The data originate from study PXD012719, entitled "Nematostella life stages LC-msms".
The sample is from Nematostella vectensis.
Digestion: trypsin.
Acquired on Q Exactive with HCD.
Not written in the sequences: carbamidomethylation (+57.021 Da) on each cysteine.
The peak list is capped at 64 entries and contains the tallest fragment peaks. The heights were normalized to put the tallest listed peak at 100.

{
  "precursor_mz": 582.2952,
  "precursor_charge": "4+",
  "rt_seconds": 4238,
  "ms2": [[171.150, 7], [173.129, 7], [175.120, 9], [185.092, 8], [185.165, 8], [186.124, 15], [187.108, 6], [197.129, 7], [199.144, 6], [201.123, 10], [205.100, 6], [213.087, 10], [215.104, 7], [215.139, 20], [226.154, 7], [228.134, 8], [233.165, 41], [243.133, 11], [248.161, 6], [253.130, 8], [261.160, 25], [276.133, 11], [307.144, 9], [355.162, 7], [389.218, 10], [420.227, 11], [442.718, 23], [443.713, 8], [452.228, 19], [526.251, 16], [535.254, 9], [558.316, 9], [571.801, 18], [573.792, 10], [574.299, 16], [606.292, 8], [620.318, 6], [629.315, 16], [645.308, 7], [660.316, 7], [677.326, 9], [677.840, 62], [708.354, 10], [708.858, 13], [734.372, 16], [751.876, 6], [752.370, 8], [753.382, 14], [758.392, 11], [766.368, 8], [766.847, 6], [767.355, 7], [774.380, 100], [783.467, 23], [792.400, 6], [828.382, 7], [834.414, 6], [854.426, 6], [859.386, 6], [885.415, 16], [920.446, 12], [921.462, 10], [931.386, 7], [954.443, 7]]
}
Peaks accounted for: 175.120 -> y_1; 558.316 -> y_4; 783.467 -> y_6; 571.801 -> y_9²⁺; 629.315 -> y_10²⁺; 677.840 -> y_11²⁺; 452.228 -> y_11³⁺; 215.139 -> b_2; 645.308 -> b_6; 620.318 -> y_10-H2O²⁺; 197.129 -> b_2-H2O
Proposed sequence: LTETAEVDLPDTEEPKHFVR
Assignment confidence: strong, 90%
Mods: none; Chemical formula: C102H160N26O36; Neutral mass: 2325.152 Da; Residues the ladder does not order: L1-T2, E3-E6, V7-L9, T12-E14, P15-K16, H17-V19